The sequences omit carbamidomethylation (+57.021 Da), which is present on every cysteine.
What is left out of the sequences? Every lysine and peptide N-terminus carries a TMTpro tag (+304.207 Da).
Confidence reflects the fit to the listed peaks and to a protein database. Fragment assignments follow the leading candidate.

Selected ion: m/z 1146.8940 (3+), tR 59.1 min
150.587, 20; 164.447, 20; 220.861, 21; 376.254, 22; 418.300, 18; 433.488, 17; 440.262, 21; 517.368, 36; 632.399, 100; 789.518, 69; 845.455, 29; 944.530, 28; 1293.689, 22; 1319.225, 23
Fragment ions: 845.455 = y6, 418.300 = b1, 517.368 = b2, 632.399 = b3, 944.530 = b6
Proposed peptides:
1. LVDPSQLTEEFDGSLDYNHEEWIELR, 60%
Precursor neutral mass: 3437.660 Da

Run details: Sample organism: Mus musculus. Sample conditions: material: medial prefrontal cortex. The proteins had been digested by trypsin. Acquisition instrument: Orbitrap Fusion Lumos.